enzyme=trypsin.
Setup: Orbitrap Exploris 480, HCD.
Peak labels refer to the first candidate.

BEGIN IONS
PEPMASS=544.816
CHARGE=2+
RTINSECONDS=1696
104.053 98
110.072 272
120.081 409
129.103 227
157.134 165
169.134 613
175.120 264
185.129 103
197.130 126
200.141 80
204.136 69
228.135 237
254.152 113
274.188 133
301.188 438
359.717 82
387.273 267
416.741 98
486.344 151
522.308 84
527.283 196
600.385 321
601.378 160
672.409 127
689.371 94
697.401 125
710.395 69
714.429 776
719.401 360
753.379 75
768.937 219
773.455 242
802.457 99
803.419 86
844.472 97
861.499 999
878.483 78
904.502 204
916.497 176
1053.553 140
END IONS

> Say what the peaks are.
120.081 imm(F); 175.120 y1+; 200.141 a3+; 228.135 b3+; 274.188 y2+; 387.273 y3+; 486.344 y4+; 600.385 y5+; 697.401 y6-NH3+; 714.429 y6+; 844.472 y7-NH3+; 861.499 y7+

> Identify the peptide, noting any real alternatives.
GGIFNNVLVR
Reliability: 0.99

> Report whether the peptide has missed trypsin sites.
No missed sites.

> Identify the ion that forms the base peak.
The m/z 861.499 peak is y7+, meaning the last 7 residues (FNNVLVR), charge 1+.